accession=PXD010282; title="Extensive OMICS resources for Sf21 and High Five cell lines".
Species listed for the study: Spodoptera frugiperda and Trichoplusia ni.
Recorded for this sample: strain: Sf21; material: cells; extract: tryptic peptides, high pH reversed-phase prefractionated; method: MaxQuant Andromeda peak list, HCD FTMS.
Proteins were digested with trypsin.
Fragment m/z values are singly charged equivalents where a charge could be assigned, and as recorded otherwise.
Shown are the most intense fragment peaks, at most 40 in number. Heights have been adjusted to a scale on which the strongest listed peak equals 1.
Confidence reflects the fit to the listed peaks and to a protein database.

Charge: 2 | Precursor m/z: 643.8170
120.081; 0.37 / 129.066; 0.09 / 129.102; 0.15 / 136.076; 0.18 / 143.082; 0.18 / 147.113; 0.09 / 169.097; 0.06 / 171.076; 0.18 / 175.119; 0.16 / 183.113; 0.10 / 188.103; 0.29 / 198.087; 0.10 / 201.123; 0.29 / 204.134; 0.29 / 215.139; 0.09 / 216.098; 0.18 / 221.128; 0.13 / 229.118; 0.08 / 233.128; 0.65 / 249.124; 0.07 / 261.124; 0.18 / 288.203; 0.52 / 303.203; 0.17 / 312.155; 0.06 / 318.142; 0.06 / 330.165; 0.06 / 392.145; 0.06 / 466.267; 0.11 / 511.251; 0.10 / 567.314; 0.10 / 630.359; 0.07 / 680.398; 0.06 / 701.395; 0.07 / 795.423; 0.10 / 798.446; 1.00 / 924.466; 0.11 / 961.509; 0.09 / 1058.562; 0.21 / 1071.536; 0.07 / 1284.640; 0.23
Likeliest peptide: NTFEDLTYVGK
Posterior probability: 99%
Modified residues: none
Chemical formula: C58H87N13O20
Theoretical neutral mass: 1285.6190 Da
Bond coverage: 9 of 10
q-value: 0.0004
Residues whose order the peaks leave open: N1-T2
Matched peaks:
120.081; 0.37 (immonium F) / 129.066; 0.09 (unknown) / 129.102; 0.15 (y1-H2O+) / 136.076; 0.18 (immonium Y) / 143.082; 0.18 (unknown) / 147.113; 0.09 (y1+) / 169.097; 0.06 (unknown) / 171.076; 0.18 (unknown) / 175.119; 0.16 (unknown) / 183.113; 0.10 (unknown) / 188.103; 0.29 (a2+) / 198.087; 0.10 (b2-H2O+) / 201.123; 0.29 (unknown) / 204.134; 0.29 (y2+) / 215.139; 0.09 (unknown) / 216.098; 0.18 (b2+) / 221.128; 0.13 (unknown) / 229.118; 0.08 (unknown) / 233.128; 0.65 (unknown) / 249.124; 0.07 (unknown) / 261.124; 0.18 (unknown) / 288.203; 0.52 (unknown) / 303.203; 0.17 (y3+) / 312.155; 0.06 (internal DLT-H2O) / 318.142; 0.06 (unknown) / 330.165; 0.06 (internal DLT) / 392.145; 0.06 (internal FED) / 466.267; 0.11 (y4+) / 511.251; 0.10 (unknown) / 567.314; 0.10 (y5+) / 630.359; 0.07 (unknown) / 680.398; 0.06 (y6+) / 701.395; 0.07 (unknown) / 795.423; 0.10 (y7+) / 798.446; 1.00 (unknown) / 924.466; 0.11 (y8+) / 961.509; 0.09 (unknown) / 1058.562; 0.21 (unknown) / 1071.536; 0.07 (y9+) / 1284.640; 0.23 (unknown)